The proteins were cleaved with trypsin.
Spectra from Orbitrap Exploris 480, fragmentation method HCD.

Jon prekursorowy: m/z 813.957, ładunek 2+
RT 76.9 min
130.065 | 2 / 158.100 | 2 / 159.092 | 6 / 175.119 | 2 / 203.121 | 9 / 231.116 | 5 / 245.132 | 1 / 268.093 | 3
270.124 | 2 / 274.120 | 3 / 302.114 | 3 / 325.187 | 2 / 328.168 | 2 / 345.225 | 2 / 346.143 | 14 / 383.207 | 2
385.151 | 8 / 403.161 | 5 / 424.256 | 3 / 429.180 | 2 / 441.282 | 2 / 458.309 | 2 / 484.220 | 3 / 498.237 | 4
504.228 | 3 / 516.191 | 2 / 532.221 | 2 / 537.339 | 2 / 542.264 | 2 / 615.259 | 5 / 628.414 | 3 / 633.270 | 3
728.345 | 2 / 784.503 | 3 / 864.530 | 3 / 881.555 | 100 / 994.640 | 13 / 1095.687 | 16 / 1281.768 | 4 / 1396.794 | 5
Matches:
1. MVDWTIPGVAVILGR, probability 99%
Modified residues: none; Molecular formula: C75H123N19O19S; Share of listed intensity explained: 90%; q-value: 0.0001; Order taken from the database: M1-V2, G8-V9, A10-V11, L13-G14
Fragment ions:
ion	m/z
y1	175.119
y3	345.225
y4	458.309
y6	628.414
y8	784.503
y9	881.555
y9²⁺	441.282
y10	994.640
y11	1095.687
y12	1281.768
y13	1396.794
b2	231.116
b3	346.143
b4	532.221
b5	633.270
y9-NH3	864.530
b5-H2O	615.259
b6-H2O	728.345
a2	203.121
a4	504.228
DW-CO internal	274.120
DW internal	302.114
PGVA internal	325.187
DWT-H2O internal	385.151
DWT internal	403.161
PGVAV internal	424.256
PGVAVI internal	537.339
imm W	159.092